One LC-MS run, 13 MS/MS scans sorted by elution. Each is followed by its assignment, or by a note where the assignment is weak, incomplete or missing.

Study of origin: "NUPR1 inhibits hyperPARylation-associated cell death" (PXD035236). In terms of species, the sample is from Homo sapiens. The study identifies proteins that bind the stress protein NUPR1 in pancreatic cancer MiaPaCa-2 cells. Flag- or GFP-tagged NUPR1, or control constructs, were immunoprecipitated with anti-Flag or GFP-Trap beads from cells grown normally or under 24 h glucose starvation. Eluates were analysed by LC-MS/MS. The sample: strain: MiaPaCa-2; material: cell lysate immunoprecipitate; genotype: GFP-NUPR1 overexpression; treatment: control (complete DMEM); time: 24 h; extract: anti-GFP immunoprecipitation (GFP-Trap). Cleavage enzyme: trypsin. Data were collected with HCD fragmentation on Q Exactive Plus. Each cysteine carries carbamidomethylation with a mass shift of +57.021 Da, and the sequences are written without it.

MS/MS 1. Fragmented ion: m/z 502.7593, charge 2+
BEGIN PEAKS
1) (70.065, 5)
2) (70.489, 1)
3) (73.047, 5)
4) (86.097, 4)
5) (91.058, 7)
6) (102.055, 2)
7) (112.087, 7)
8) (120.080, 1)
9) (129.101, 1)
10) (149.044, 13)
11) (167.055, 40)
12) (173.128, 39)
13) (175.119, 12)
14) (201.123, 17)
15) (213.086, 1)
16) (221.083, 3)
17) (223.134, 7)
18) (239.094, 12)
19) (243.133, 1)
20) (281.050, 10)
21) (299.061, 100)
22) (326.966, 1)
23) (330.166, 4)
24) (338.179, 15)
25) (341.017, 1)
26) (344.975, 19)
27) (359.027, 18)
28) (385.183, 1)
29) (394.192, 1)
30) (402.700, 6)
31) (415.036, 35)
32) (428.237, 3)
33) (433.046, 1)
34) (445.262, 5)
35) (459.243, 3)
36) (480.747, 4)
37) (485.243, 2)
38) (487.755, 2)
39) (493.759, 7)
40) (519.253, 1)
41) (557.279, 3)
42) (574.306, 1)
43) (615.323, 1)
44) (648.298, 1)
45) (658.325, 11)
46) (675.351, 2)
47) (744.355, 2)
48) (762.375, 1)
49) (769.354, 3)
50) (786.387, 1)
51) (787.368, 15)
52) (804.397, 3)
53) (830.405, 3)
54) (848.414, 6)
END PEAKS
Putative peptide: SLETENRR - 0.99
Theoretical neutral mass: 1003.5047 Da | Share of listed intensity explained: 34% | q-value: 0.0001
Peak annotations: 175.12 is y1 | 445.26 is y3 | 574.31 is y4 | 675.35 is y5 | 338.18 is y5²⁺ | 804.40 is y6 | 402.70 is y6²⁺ | 459.24 is y7²⁺ | 201.12 is b2 | 330.17 is b3 | 830.41 is b7 | 428.24 is y3-NH3 | 557.28 is y4-NH3 | 658.33 is y5-NH3 | 786.39 is y6-H2O | 787.37 is y6-NH3 | 394.19 is y6-NH3²⁺ | 173.13 is a2 | 493.76 is parent-H2O²⁺ | 86.10 is Imm-L/I | 102.06 is Imm-E | 112.09 is Imm-R-NH3

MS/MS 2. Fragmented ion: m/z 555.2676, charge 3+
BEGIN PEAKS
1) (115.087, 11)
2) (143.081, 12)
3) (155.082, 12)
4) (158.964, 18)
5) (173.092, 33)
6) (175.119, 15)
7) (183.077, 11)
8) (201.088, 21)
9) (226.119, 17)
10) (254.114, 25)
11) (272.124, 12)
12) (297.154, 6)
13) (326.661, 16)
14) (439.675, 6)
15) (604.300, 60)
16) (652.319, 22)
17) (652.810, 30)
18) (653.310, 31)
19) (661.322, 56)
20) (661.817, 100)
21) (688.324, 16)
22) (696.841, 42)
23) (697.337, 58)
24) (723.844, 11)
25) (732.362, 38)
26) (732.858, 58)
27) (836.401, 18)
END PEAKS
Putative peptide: EAAANTNRPSPGGHER - 0.90
Theoretical neutral mass: 1662.7822 Da | Share of listed intensity explained: 80% | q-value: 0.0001
Peak annotations: 175.12 is y1 | 652.32 is y6 | 326.66 is y6²⁺ | 836.40 is y8 | 604.30 is y11²⁺ | 661.32 is y12²⁺ | 696.84 is y13²⁺ | 732.36 is y14²⁺ | 201.09 is b2 | 272.12 is b3 | 652.81 is y12-NH3²⁺ | 688.32 is y13-NH3²⁺ | 723.84 is y14-NH3²⁺ | 183.08 is b2-H2O | 254.11 is b3-H2O | 173.09 is a2 | 115.09 is int(AA-CO) | 143.08 is int(AA) | 155.08 is int(PG) | 653.31 is y12-NH3²⁺ iso1 | 697.34 is y13²⁺ iso1 | 732.86 is y14²⁺ iso1

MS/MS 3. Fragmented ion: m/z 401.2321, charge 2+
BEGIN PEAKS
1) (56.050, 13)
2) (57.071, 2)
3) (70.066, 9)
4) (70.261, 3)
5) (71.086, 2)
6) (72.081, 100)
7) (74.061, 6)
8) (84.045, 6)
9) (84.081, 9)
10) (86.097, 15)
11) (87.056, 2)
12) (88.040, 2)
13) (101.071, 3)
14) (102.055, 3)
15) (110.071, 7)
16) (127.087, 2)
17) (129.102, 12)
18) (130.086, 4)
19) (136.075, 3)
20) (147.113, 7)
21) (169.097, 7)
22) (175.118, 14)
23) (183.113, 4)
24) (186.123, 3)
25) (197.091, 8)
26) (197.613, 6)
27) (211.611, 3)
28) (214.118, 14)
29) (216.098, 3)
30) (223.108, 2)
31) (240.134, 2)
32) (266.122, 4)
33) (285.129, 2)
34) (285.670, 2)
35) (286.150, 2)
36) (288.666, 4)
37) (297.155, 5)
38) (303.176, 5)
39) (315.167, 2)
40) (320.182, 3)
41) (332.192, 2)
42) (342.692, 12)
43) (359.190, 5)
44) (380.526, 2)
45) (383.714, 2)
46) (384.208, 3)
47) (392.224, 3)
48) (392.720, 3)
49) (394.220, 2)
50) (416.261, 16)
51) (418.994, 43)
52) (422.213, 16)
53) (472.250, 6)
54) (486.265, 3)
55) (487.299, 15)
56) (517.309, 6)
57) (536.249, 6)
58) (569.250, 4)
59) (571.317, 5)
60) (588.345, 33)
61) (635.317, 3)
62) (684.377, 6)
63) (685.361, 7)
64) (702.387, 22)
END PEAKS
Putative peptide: VNTALQR - 0.99
Theoretical neutral mass: 800.4505 Da | Share of listed intensity explained: 59% | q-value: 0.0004
Peak annotations: 175.12 is y1 | 303.18 is y2 | 416.26 is y3 | 487.30 is y4 | 588.35 is y5 | 702.39 is y6 | 214.12 is b2 | 315.17 is b3 | 286.15 is y2-NH3 | 571.32 is y5-NH3 | 285.67 is y5-H2O²⁺ | 684.38 is y6-H2O | 685.36 is y6-NH3 | 342.69 is y6-H2O²⁺ | 197.09 is b2-NH3 | 297.16 is b3-H2O | 186.12 is a2 | 392.22 is parent-H2O²⁺ | 392.72 is parent-NH3²⁺ | 216.10 is int(NT) | 72.08 is Imm-V | 74.06 is Imm-T | 84.05 is Imm-Q-NH3 | 86.10 is Imm-L/I | 87.06 is Imm-N | 101.07 is Imm-Q

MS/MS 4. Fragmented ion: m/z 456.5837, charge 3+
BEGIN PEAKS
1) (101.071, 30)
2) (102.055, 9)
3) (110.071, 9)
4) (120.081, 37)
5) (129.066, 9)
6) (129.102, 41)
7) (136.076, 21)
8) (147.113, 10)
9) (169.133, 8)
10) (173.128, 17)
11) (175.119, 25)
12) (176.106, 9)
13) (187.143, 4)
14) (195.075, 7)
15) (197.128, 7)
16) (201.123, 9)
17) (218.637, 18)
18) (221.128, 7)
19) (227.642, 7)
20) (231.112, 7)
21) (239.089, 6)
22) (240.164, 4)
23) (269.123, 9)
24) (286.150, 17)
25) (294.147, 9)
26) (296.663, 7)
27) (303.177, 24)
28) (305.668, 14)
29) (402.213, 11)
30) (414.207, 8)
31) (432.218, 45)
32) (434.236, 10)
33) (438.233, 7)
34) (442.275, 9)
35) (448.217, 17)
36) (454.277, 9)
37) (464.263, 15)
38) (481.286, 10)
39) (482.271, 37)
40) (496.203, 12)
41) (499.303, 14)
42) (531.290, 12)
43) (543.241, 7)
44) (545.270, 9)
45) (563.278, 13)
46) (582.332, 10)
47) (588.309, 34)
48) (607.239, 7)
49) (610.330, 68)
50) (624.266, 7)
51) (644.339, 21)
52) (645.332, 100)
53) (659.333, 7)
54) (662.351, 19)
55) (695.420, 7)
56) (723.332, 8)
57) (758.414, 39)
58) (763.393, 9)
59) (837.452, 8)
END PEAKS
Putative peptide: ERPVQLGGVEQR - 0.99
Theoretical neutral mass: 1366.7317 Da | Share of listed intensity explained: 56% | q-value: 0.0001
Peak annotations: 175.12 is y1 | 303.18 is y2 | 432.22 is y3 | 531.29 is y4 | 588.31 is y5 | 645.33 is y6 | 758.41 is y7 | 286.15 is b2 | 482.27 is b4 | 610.33 is b5 | 305.67 is b5²⁺ | 837.45 is b8 | 414.21 is y3-H2O | 269.12 is b2-NH3 | 464.26 is b4-H2O | 296.66 is b5-H2O²⁺ | 102.06 is a1 | 454.28 is a4 | 582.33 is a5 | 169.13 is int(PV-CO) | 197.13 is int(PV) | 481.29 is int(RPVQ) | 101.07 is Imm-Q
Likely co-fragmented peptide: FTVETASR (2+), giving 434.24 is y4 | 563.28 is y5 | 662.35 is y6 | 763.39 is y7

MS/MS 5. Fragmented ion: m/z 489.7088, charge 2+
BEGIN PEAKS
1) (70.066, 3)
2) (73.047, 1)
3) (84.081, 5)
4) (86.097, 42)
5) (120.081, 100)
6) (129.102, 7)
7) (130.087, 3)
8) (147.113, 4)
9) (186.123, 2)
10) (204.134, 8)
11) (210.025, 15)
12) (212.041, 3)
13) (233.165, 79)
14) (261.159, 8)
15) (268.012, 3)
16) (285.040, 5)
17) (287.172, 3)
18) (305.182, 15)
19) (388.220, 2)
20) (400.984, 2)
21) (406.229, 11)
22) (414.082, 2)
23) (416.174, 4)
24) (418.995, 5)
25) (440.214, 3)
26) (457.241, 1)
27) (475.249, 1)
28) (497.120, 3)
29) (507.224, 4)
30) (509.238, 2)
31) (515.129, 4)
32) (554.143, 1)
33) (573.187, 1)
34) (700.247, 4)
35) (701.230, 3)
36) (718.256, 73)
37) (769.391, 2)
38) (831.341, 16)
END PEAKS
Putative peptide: FCEHSGNK - 0.90
Theoretical neutral mass: 977.4025 Da | Share of listed intensity explained: 48% | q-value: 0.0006
Peak annotations: 147.11 is y1 | 831.34 is y7 | 416.17 is y7²⁺ | 718.26 is b6 | 129.10 is y1-H2O | 130.09 is y1-NH3 | 700.25 is b6-H2O | 84.08 is Imm-K-NH3 | 120.08 is Imm-F

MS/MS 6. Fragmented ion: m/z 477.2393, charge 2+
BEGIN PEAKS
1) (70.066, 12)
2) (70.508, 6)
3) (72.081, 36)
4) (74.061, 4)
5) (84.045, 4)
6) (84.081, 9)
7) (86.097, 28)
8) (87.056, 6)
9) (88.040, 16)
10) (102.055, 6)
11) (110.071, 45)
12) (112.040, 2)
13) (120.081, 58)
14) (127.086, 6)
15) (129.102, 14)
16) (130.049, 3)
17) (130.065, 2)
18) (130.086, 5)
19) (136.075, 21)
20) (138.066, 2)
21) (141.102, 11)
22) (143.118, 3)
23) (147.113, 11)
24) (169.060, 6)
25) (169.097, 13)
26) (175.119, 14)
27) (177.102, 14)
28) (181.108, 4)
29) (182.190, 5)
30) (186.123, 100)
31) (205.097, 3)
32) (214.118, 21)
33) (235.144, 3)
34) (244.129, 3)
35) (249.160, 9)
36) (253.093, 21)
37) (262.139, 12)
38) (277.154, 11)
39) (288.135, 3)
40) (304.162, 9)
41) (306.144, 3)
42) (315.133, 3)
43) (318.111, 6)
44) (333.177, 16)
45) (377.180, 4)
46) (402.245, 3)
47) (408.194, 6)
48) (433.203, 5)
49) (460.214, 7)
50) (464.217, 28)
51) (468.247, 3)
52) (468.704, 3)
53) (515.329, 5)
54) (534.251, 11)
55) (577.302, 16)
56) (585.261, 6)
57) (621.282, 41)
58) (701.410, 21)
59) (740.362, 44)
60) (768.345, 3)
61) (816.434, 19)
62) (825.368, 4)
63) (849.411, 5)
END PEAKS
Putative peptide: KGSTFEER - 0.95
Theoretical neutral mass: 952.4614 Da | Share of listed intensity explained: 28% | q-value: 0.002
Peak annotations: 175.12 is y1 | 304.16 is y2 | 433.20 is y3 | 768.35 is y6 | 825.37 is y7 | 186.12 is b2 | 169.10 is b2-NH3 | 74.06 is Imm-T | 84.05 is Imm-E-H2O | 84.08 is Imm-K-NH3 | 102.06 is Imm-E | 120.08 is Imm-F
Likely co-fragmented peptide: HDWIINR (2+), giving 253.09 is b2 | 402.25 is y3 | 515.33 is y4 | 701.41 is y5 | 816.43 is y6

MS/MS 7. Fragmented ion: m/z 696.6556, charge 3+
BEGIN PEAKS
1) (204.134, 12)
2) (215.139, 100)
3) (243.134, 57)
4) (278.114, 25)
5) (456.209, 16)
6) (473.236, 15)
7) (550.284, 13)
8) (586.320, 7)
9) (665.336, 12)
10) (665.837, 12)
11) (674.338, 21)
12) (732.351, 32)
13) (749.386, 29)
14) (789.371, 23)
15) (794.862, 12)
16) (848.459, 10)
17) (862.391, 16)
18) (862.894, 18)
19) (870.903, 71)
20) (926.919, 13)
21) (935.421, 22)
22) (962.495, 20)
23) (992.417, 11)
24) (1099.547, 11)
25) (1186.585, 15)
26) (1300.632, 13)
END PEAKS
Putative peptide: EIEISQHTKYTCSFCGK - 0.90
Theoretical neutral mass: 2086.9452 Da | Share of listed intensity explained: 34% | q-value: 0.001
Peak annotations: 204.13 is y2 | 243.13 is b2 | 665.84 is b11²⁺ | 789.37 is b13²⁺ | 215.14 is a2

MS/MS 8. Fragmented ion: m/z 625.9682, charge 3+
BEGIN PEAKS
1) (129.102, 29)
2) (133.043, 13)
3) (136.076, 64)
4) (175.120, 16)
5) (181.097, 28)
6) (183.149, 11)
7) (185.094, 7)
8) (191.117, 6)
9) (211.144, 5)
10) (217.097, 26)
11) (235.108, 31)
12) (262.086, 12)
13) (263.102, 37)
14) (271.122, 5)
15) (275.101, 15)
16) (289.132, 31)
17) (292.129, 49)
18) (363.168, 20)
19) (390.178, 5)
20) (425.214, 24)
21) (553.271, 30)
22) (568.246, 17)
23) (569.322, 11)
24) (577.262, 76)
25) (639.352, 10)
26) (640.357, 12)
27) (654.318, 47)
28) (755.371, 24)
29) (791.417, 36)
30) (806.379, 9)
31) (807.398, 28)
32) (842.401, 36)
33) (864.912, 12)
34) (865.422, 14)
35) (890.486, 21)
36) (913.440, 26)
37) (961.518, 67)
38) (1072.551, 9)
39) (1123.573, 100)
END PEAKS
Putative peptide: FDTTCKPLASTTQYSR - 0.99
Theoretical neutral mass: 1874.8833 Da | Share of listed intensity explained: 60% | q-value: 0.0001
Peak annotations: 175.12 is y1 | 425.21 is y3 | 553.27 is y4 | 654.32 is y5 | 755.37 is y6 | 842.40 is y7 | 913.44 is y8 | 1123.57 is y10 | 807.40 is y14²⁺ | 864.91 is y15²⁺ | 263.10 is b2 | 235.11 is a2 | 183.15 is int(PL-CO) | 211.14 is int(PL) | 262.09 is int(TC) | 289.13 is int(CK) | 292.13 is int(QY) | 390.18 is int(TCK) | 133.04 is Imm-C(cam) | 136.08 is Imm-Y | 865.42 is y15²⁺ iso1

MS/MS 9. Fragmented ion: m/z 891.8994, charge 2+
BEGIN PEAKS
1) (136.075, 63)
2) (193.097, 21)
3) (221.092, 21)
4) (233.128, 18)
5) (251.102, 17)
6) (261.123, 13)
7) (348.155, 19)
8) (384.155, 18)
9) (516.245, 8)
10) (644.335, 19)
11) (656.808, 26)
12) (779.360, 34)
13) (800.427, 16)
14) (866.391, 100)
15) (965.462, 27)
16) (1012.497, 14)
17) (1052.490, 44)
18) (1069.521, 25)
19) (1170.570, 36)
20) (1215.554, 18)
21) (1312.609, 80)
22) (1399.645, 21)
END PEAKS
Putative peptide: GYYSPYSVSGSGSTAGSR - 0.90
Theoretical neutral mass: 1781.7857 Da | Share of listed intensity explained: 82% | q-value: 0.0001
Peak annotations: 779.36 is y9 | 866.39 is y10 | 965.46 is y11 | 1052.49 is y12 | 1215.55 is y13 | 1312.61 is y14 | 656.81 is y14²⁺ | 1399.65 is y15 | 221.09 is b2 | 384.16 is b3 | 193.10 is a2 | 233.13 is int(PY-CO) | 251.10 is int(YS) | 261.12 is int(PY) | 348.16 is int(YSP) | 136.08 is Imm-Y

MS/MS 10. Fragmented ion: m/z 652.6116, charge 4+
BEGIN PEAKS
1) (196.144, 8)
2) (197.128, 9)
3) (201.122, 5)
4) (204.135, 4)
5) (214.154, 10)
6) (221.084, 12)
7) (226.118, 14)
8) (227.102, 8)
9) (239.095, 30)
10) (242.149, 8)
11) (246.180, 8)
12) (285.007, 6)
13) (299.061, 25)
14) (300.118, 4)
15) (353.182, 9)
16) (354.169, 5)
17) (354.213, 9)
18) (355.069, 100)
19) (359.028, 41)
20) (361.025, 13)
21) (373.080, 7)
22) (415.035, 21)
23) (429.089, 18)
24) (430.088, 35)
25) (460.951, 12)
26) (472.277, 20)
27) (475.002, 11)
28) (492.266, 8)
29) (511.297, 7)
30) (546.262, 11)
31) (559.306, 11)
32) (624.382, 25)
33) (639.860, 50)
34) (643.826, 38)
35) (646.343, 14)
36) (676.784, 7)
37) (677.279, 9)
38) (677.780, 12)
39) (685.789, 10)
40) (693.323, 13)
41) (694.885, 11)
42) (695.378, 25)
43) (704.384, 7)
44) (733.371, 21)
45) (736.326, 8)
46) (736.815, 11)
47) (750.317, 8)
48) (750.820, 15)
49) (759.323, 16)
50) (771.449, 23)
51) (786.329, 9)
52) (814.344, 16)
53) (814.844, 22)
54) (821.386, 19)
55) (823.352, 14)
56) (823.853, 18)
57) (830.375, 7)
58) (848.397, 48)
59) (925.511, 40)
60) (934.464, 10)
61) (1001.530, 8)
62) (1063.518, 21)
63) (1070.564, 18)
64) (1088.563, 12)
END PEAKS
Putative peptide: RPVSAIFTESIQPQKPGPGAAATVGK - 0.90
Theoretical neutral mass: 2606.4180 Da | Share of listed intensity explained: 24% | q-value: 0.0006
Peak annotations: 204.14 is y2 | 925.51 is y11 | 639.86 is y14²⁺ | 511.30 is b5 | 624.38 is b6 | 771.45 is b7 | 1001.53 is b9 | 1088.56 is b10 | 694.89 is y15-H2O²⁺ | 695.38 is y15-NH3²⁺ | 492.27 is b9-H2O²⁺ | 1070.56 is b10-H2O | 226.12 is int(PGA) | 354.21 is int(PQK)

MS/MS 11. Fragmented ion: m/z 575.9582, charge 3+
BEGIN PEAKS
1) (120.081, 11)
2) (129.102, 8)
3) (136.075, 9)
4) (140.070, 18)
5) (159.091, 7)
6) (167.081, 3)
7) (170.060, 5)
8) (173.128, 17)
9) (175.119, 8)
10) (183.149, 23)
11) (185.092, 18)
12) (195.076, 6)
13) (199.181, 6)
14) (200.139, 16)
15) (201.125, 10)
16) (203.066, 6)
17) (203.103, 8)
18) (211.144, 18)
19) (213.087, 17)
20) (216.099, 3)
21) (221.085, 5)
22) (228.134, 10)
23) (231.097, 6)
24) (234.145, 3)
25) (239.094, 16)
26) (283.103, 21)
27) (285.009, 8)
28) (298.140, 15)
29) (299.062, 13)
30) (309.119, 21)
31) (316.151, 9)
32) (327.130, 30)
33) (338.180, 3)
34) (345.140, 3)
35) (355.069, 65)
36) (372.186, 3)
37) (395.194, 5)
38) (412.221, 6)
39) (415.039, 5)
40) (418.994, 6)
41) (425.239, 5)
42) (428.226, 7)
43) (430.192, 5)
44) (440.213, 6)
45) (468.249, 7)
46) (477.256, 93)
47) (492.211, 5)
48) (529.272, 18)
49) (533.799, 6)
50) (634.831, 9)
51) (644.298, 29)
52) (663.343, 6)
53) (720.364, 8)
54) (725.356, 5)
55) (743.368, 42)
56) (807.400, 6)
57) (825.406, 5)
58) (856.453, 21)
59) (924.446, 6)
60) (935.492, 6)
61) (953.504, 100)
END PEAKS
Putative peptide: SSPPFWAPLPSAPSER - 0.55; or SSPPFWALPPSAPSER - 0.05
These differ by one swap of neighbours.
Peak annotations, assuming the first: 175.12 is y1 | 743.37 is y7 | 372.19 is y7²⁺ | 856.45 is y8 | 953.50 is y9 | 477.26 is y9²⁺ | 725.36 is y7-H2O | 935.49 is y9-H2O | 468.25 is y9-H2O²⁺ | 440.21 is int(PSAPS) | 120.08 is Imm-F | 159.09 is Imm-W

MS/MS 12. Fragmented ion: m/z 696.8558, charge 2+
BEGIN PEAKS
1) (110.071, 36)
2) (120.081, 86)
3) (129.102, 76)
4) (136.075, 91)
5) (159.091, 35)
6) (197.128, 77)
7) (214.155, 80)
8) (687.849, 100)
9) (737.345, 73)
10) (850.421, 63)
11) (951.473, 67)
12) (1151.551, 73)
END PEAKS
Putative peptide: QLAETLETAMGTK - 0.90
Theoretical neutral mass: 1391.6966 Da | Share of listed intensity explained: 62% | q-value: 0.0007
Peak annotations: 737.35 is y7 | 850.42 is y8 | 951.47 is y9 | 1151.55 is y11 | 129.10 is y1-H2O | 214.16 is a2 | 687.85 is parent-H2O²⁺

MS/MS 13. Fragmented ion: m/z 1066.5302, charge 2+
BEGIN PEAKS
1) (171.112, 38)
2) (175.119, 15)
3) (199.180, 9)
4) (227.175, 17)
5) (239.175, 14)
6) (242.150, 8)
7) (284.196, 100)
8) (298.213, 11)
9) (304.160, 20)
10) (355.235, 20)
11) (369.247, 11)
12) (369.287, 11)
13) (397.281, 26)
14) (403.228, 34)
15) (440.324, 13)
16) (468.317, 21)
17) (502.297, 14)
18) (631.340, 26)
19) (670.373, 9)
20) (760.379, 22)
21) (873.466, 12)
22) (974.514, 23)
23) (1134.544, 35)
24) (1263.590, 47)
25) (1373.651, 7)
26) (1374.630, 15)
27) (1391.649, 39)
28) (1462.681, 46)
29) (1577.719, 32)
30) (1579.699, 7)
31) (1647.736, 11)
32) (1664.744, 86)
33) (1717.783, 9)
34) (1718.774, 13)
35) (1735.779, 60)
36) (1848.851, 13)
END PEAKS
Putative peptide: AVLLASDAQECTLEEVVER - 0.99
Theoretical neutral mass: 2131.0467 Da | Share of listed intensity explained: 89% | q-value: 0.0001
Peak annotations: 175.12 is y1 | 304.16 is y2 | 403.23 is y3 | 502.30 is y4 | 631.34 is y5 | 760.38 is y6 | 873.47 is y7 | 974.51 is y8 | 1134.54 is y9 | 1263.59 is y10 | 1391.65 is y11 | 1462.68 is y12 | 1577.72 is y13 | 1664.74 is y14 | 1735.78 is y15 | 1848.85 is y16 | 171.11 is b2 | 284.20 is b3 | 397.28 is b4 | 468.32 is b5 | 670.37 is b7 | 1374.63 is y11-NH3 | 369.29 is a4 | 440.32 is a5 | 199.18 is int(LL-CO) | 227.18 is int(LL) | 298.21 is int(LLA)